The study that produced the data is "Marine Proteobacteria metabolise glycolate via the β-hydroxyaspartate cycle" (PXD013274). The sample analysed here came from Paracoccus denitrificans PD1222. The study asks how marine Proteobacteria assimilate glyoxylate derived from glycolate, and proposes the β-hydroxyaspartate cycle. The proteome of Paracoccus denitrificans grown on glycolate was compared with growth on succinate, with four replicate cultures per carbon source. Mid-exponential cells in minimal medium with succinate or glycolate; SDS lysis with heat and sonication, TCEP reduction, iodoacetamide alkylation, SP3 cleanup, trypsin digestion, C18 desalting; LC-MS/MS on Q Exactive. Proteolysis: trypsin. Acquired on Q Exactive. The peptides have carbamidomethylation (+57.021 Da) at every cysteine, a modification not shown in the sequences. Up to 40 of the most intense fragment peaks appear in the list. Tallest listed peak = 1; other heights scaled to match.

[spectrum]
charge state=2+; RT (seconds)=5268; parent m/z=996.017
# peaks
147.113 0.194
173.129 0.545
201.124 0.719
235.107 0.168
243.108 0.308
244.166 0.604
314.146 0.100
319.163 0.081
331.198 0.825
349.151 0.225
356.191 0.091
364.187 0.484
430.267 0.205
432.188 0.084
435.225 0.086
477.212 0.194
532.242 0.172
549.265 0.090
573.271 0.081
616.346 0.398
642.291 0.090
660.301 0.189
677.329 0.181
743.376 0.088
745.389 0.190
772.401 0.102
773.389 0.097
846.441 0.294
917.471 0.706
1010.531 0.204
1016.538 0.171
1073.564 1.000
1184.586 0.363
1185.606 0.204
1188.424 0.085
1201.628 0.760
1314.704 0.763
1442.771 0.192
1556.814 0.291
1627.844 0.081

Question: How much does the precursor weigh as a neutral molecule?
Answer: Mass (neutral) 1990.019 Da, computed as (m/z − 1.00728) × 2.

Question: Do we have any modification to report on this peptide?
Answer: No, none.

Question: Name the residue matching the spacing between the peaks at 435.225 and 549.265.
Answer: The observed gap, 114.040, agrees with the residue mass of asparagine (N), 114.043.

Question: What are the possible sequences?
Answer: TVYANQLQGVATEWVSPK
Confidence in the match: 99%
Runners-up: none found

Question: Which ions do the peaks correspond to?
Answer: 147.113: y1, 244.166: y2, 331.198: y3, 430.267: y4, 616.346: y5, 745.389: y6, 846.441: y7, 917.471: y8, 1016.538: y9, 1073.564: y10, 1201.628: y11, 1314.704: y12, 1442.771: y13, 1556.814: y14, 1627.844: y15, 201.124: b2, 364.187: b3, 435.225: b4, 549.265: b5, 677.329: b6, 1184.586: y11-NH3, 532.242: b5-NH3, 660.301: b6-NH3, 772.401: b7-H2O, 773.389: b7-NH3, 173.129: a2, 235.107: YA internal, 243.108: NQ internal, 314.146: ANQ internal, 349.151: YAN internal, 356.191: NQL internal, 477.212: YANQ internal

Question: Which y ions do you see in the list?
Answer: y1, y2, y3, y4, y5, y6, y7, y8, y9, y10, y11, y12, y13, y14 and y15.

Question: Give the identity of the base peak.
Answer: The annotation at m/z 1073.564 is y10, which stands for the last 10 residues (GVATEWVSPK), charge 1+.

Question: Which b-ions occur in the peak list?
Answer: b2, b3, b4, b5 and b6.